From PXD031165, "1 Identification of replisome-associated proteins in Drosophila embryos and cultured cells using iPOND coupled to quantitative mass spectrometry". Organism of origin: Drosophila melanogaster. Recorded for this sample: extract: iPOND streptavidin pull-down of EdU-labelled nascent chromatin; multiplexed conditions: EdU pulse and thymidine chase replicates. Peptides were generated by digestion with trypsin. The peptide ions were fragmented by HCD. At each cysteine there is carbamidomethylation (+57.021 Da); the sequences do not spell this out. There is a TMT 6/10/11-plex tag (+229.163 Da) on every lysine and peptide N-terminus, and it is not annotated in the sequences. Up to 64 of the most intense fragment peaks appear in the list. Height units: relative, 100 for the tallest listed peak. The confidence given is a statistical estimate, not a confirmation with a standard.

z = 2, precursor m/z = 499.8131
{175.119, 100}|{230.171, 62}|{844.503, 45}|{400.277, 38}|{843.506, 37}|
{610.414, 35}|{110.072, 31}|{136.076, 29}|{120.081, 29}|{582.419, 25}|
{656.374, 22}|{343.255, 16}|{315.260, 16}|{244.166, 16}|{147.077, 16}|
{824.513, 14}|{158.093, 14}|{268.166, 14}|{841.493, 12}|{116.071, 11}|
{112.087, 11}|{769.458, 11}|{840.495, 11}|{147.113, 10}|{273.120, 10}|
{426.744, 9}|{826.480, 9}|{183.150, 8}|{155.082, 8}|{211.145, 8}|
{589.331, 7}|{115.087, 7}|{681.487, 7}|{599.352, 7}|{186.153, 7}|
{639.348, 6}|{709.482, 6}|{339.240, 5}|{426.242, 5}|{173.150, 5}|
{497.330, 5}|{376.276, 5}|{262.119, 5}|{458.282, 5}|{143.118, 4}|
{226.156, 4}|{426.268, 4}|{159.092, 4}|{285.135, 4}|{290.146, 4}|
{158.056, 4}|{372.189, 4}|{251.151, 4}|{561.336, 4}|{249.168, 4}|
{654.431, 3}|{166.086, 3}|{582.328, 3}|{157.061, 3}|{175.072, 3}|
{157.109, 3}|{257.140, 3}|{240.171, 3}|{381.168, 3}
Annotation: [(175.119, "y1 +R"), (290.146, "y2 +D"), (599.352, "y5 +PLV"), (656.374, "y6 +G"), (343.255, "b1 +L"), (400.277, "b2 +G"), (497.330, "b3 +P"), (610.414, "b4 +L"), (709.482, "b5 +V"), (824.513, "b6 +D"), (157.109, "y1-H2O"), (158.093, "y1-NH3"), (273.120, "y2-NH3"), (372.189, "y3-NH3"), (582.328, "y5-NH3"), (639.348, "y6-NH3"), (315.260, "a1"), (582.419, "a4"), (681.487, "a5"), (268.166, "int GPL"), (112.087, "immonium R-NH3"), (230.171, "intact tag")]
Top candidate: LGPLVDR
ID confidence: almost certain, 99%
Modifications: only the fixed ones; Calculated monoisotopic mass: 997.6123 Da; Precursor error: -0.7 ppm; Protein match: BRWD3 (BRWD3, Q9VC96); Location: 83-89; Species: Drosophila melanogaster; Residues the ladder does not order: none